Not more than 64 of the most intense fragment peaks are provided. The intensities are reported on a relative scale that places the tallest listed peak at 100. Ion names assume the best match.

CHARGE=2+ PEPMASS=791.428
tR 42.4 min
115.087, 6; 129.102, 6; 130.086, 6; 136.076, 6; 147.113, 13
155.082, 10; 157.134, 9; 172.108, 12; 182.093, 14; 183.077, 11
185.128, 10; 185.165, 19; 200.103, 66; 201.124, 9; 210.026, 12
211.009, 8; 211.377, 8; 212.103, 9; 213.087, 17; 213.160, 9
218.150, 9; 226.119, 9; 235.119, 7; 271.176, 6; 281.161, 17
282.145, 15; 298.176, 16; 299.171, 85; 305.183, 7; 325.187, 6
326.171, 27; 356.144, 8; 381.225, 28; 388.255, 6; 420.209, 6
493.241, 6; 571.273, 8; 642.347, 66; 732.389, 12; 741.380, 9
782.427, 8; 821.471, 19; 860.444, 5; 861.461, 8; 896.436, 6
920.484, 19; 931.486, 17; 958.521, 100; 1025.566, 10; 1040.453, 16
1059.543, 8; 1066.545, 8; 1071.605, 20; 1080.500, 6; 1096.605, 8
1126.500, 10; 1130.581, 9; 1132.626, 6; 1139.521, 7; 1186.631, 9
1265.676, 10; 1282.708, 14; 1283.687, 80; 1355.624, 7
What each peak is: {"y1": 147.113, "y2": 218.150, "y4": 388.255, "y9": 861.461, "y10": 958.521, "y11": 1071.605, "y12": 1186.631, "y13": 1283.687, "y13²⁺": 642.347, "b2": 200.103, "b3": 299.171, "y1-H2O": 129.102, "y1-NH3": 130.086, "y2-NH3": 201.124, "y13-H2O": 1265.676, "b2-H2O": 182.093, "b2-NH3": 183.077, "b3-H2O": 281.161, "b3-NH3": 282.145, "b5-H2O": 493.241, "a2": 172.108, "a3": 271.176, "precursor-H2O²⁺": 782.427, "PG internal": 155.082, "PN[Deamidated] internal": 213.087, "PN[Deamidated]L internal": 326.171, "PGTSID internal": 571.273}
Suggested sequence: QAVPN[Deamidated]LPGTSIDAVAK, probability 0.99
Mods: deamidation on N5
Molecular formula: C69H116N18O24
Calculated monoisotopic mass: 1580.8410 Da
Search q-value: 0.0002
Stretches of unproven order: Q1-A2, G8-D12, A13-V14

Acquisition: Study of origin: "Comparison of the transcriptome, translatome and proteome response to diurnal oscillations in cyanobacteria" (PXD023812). This one is from Synechocystis sp. PCC 6803 substr. GT-I. The proteins underwent trypsin digestion. Fragmentation was carried out by HCD, with Q Exactive HF as the instrument.